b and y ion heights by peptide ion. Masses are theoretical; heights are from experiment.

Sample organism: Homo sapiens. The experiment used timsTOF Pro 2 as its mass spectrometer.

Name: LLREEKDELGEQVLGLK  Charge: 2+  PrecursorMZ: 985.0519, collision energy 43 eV
529.371   41 y5
641.362   100 b5
843.493   56 y8
884.484   42 b7
956.578   62 y9
1539.801   46 b13

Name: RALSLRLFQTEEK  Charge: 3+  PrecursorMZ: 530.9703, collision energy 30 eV
276.155   43 y2
341.230   30 b3
405.769   36 b7²⁺
479.303   30 b8²⁺
506.246   14 y4
541.346   23 b5
543.333   32 b9²⁺
582.325   11 y9²⁺
593.856   85 b10²⁺
625.841   12 y10²⁺
634.304   21 y5
658.378   100 b11²⁺
717.901   38 y12²⁺
722.899   54 b12²⁺
781.373   20 y6
894.457   15 y7

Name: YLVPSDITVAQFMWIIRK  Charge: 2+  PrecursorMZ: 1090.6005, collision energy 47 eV
277.155   100 b2
303.214   83 y2
376.223   56 b3
529.382   84 y4
560.308   48 b5
675.335   17 b6
715.461   52 y5
788.419   39 b7
846.502   41 y6
889.467   6 b8
988.535   39 b9
993.570   41 y7
1059.572   59 b10
1121.629   71 y8
1192.666   50 y9
1291.734   31 y10
1392.782   33 y11
1465.740   14 b13

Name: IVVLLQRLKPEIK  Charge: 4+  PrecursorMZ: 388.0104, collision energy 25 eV
260.197   79 y2
486.292   47 y4
506.319   59 y8²⁺
562.861   68 y9²⁺
619.403   100 y10²⁺
668.937   34 y11²⁺

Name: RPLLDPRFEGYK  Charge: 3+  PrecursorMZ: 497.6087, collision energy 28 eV
254.161   24 b2
310.176   14 y2
367.198   20 y3
367.245   12 b3
448.735   100 y7²⁺
480.329   11 b4
498.293   9 b8²⁺
591.325   23 b10²⁺
595.356   97 b5
643.309   23 y5
672.857   15 b11²⁺
692.409   13 b6
799.410   10 y6
896.462   6 y7
1237.658   7 y10

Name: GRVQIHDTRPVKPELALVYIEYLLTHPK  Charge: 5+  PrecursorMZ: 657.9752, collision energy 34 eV
244.166   34 y2
482.272   49 y4
557.319   100 y9²⁺
595.356   49 y5
708.440   35 y6
806.427   65 b7
807.447   5 b14²⁺
871.504   29 y7
950.035   71 y16²⁺
1000.546   32 y8
1005.584   67 b18²⁺
1087.116   35 b19²⁺
1113.630   20 y9

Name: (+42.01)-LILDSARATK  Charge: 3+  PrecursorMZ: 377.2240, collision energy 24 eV
317.188   98 y6²⁺
374.701   61 y7²⁺
431.243   100 y8²⁺
475.299   54 y4
487.785   70 y9²⁺
546.336   68 y5
633.368   49 y6
748.395   65 y7
861.479   64 y8